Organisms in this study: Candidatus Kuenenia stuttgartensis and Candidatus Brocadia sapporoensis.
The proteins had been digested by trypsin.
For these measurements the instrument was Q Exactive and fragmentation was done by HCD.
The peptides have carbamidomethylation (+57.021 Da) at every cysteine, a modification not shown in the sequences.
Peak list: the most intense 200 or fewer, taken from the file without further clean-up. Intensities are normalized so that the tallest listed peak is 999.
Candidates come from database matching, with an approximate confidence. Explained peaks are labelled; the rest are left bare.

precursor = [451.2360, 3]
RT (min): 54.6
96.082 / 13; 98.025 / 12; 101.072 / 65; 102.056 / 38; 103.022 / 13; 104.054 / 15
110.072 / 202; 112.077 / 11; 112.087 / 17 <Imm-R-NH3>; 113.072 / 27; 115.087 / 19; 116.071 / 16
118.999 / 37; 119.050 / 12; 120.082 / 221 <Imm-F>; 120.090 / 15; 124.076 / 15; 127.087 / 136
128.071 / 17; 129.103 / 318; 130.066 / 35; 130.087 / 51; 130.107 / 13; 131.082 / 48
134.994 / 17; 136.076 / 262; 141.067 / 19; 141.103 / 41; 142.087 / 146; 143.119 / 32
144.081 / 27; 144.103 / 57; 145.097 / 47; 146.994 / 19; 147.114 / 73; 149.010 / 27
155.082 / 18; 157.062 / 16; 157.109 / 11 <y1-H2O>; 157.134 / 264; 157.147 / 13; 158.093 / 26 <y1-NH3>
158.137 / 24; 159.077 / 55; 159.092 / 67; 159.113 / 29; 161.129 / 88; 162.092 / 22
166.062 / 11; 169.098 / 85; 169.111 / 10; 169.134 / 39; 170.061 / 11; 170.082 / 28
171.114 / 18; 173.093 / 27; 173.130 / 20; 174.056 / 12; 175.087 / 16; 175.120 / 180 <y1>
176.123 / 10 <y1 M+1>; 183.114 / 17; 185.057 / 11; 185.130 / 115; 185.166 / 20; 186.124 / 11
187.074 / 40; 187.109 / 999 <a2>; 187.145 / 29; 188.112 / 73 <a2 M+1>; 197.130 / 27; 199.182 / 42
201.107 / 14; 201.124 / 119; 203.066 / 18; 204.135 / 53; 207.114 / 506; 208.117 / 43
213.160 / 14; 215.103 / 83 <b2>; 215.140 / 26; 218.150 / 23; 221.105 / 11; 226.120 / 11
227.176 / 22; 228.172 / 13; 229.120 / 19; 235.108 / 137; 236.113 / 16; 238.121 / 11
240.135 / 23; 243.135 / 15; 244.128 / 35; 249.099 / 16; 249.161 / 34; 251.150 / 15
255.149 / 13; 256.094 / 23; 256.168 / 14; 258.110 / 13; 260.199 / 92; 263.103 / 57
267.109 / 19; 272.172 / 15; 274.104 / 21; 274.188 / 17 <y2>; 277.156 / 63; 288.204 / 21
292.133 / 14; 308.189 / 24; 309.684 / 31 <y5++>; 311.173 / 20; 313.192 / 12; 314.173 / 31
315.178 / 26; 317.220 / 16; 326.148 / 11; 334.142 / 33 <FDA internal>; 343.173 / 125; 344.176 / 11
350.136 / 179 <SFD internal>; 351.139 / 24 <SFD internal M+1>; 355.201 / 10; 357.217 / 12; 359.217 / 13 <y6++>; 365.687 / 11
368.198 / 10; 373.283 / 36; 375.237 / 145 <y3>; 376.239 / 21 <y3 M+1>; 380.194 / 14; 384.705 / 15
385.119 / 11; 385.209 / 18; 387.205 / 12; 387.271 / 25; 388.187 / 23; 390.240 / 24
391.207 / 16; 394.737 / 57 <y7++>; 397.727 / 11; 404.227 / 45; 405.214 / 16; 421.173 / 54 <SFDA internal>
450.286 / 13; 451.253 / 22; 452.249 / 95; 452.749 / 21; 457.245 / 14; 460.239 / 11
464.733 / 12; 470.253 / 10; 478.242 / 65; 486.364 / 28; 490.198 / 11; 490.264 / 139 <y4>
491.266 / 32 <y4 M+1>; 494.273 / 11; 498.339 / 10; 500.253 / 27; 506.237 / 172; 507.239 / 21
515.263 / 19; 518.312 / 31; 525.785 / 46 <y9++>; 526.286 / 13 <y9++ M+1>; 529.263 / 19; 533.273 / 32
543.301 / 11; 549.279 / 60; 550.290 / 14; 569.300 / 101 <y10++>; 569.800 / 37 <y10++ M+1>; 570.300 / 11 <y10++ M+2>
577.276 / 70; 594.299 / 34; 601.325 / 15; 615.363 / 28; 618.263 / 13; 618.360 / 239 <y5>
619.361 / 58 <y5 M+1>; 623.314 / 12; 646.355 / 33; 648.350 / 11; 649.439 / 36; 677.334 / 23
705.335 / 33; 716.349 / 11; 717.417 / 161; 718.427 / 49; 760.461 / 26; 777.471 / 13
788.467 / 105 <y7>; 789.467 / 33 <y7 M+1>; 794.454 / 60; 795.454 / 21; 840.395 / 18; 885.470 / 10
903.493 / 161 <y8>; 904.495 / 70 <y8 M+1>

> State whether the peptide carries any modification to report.
No modification to report.

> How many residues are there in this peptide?
12 residues long.

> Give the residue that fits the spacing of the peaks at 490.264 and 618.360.
The spacing of 128.096 matches lysine (K), whose residue mass is 128.095.

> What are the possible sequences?
DVSFDAVKDTVR (0.99)